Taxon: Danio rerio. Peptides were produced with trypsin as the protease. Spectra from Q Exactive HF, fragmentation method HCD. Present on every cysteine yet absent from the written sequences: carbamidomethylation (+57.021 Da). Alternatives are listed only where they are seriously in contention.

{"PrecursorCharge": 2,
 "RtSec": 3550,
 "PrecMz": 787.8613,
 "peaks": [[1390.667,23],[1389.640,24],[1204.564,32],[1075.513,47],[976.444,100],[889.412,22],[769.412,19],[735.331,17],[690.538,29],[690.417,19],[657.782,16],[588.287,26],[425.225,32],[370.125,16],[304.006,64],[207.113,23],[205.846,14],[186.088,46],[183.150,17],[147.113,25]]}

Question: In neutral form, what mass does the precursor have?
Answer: Result 1573.708 Da; calc: (m/z − 1.00728) × 2.

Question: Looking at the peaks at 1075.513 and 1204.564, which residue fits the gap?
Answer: The interval measures 129.051 and matches glutamate (E), residue mass 129.043.

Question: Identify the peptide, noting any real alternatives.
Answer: GQGQEVSSDVYFMK
Certainty: confident, 99%
Not ruled out: nothing close

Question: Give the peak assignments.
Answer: y1 at 147.113 | y3 at 425.225 | y4 at 588.287 | y7 at 889.412 | y8 at 976.444 | y9 at 1075.513 | y10 at 1204.564 | y12 at 1389.640 | b2 at 186.088